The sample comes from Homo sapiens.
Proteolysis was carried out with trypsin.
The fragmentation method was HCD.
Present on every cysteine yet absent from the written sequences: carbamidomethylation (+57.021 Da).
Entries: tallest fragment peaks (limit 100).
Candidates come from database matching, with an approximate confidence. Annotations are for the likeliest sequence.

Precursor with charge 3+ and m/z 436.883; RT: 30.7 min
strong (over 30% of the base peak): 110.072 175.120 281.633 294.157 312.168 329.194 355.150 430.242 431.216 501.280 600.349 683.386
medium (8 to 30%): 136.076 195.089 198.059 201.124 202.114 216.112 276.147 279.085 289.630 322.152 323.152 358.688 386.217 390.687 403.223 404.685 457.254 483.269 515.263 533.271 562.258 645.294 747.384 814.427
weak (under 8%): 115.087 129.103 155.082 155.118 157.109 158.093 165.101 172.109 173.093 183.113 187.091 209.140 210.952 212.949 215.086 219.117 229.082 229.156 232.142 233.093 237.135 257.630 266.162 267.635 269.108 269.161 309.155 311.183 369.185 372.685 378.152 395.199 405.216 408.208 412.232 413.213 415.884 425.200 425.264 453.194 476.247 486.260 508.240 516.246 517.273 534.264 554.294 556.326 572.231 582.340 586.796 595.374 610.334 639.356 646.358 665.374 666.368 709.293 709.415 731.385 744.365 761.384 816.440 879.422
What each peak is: 110.072 -> immonium H, 155.082 -> int(PG), 157.109 -> y1-H2O, 158.093 -> y1-NH3, 165.101 -> y3(2+), 173.093 -> int(AT), 175.120 -> y1, 195.089 -> b2, 209.140 -> int(VH-CO), 216.112 -> b4(2+), 232.142 -> y2, 237.135 -> int(VH), 266.162 -> a3, 269.108 -> int(HM), 276.147 -> b3-H2O, 279.085 -> int(MM(+15.99)), 281.633 -> b5(2+), 294.157 -> b3, 311.183 -> y3-H2O, 312.168 -> y3-NH3, 329.194 -> y3, 355.150 -> b6(2+), 378.152 -> int(MM(+15.99)V), 403.223 -> a4, 404.685 -> b7(2+), 412.232 -> y4-H2O, 413.213 -> y4-NH3, 425.200 -> int(GVHM), 430.242 -> y4, 431.216 -> b4, 483.269 -> y5-H2O, 501.280 -> y5, 534.264 -> a5, 562.258 -> b5, 582.340 -> y6-H2O, 600.349 -> y6, 645.294 -> b6-CH4SO, 683.386 -> y7-CH4SO, 709.293 -> b6, 744.365 -> b7-CH4SO, 747.384 -> y7, 814.427 -> y8-CH4SO
Ranked matches:
1. HGVHMM(+15.99)VATPGR (0.99)
PTMs: oxidation on M6; Formula: C54H89N19O15S2; Share of listed intensity explained: 72%; Bonds covered: 10 of 11; From protein: Probable ATP-dependent RNA helicase DDX41 (DDX41, Q9UJV9); Location: 312-323; Organism: Homo sapiens; Measured neutral mass: 1307.627 Da